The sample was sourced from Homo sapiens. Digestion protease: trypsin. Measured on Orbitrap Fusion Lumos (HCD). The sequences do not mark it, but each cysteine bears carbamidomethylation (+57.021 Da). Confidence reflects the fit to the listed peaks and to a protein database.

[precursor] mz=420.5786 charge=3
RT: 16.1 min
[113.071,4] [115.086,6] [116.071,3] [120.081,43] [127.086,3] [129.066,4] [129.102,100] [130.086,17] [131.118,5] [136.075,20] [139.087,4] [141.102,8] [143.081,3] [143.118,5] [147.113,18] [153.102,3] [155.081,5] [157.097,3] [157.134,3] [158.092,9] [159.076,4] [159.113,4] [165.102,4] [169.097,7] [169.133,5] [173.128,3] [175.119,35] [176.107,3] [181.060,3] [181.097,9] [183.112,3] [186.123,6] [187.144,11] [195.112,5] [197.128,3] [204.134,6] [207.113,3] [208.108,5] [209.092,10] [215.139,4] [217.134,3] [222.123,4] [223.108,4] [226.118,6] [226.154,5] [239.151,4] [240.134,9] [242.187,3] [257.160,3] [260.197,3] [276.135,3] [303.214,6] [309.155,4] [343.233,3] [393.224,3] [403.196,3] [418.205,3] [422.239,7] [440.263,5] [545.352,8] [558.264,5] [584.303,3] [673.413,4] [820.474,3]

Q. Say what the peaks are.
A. 175.119: y1 +R | 303.214: y2 +K | 545.352: y4 +NK | 673.413: y5 +Q | 820.474: y6 +F | 226.118: b2 +QP | 158.092: y1-17 | 208.108: b2-18 | 209.092: b2-17 | 309.155: b3-18 | 422.239: b4-18 | 120.081: imm(F)

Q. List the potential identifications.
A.
#1 QPTIFQNKKR 99%

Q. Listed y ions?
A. y1, y2, y4, y5 and y6.

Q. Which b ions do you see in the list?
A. b2.